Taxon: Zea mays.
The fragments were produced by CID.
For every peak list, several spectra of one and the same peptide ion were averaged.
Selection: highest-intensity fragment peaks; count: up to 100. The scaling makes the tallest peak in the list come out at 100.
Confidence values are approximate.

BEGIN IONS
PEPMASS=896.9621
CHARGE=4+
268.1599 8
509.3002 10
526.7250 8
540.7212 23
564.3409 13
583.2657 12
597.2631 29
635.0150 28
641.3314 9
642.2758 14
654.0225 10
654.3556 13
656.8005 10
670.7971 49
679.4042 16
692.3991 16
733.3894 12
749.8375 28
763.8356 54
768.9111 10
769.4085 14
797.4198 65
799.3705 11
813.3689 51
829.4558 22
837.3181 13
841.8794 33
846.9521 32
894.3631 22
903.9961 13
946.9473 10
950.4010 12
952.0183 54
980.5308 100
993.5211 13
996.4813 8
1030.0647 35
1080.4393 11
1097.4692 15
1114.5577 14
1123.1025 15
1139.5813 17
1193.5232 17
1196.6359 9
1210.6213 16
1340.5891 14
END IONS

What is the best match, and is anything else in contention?
1. DKPWDDHWIFWVGPLVGAAIAAFYHQYILR (confidence 99%)

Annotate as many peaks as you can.
- 980.53: y18^2+
- 797.42: y14^2+
- 952.02: y17^2+
- 763.84: b11^2+
- 813.37: b12^2+
- 670.80: b10^2+
- 1030.06: y19^2+
- 841.88: b13^2+
- 846.95: y15^2+
- 597.26: b9^2+
- 635.02: y17^3+
- 540.72: b8^2+
- 894.36: b7
- 829.46: y6
- 1139.58: y8
- 1193.52: b9
- 1210.62: y9
- 692.40: y5
- 1123.10: y20^2+
- 769.41: y13^2+ iso1
- 1340.59: b10
- 1114.56: y28^3+
- 642.28: b5
- 654.36: y18^3+ iso1
- 837.32: int. PWDDHW
- 564.34: y4
- 733.39: y12^2+
- 1080.44: b8
- 509.30: int. PLVGAA
- 654.02: y18^3+
- 768.91: y13^2+
- 946.95: b15^2+
- 1196.64: y21^2+
- 641.33: y10^2+
- 268.16: int. GPL
- 996.48: b16^2+

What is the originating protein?
Aquaporin PIP2-1 (PIP2-1, Q84RL7), residues 247 to 276.

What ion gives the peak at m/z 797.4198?
Assignment for m/z 797.4198: y14^2+, i.e. the last 14 residues (GAAIAAFYHQYILR), charge 2+.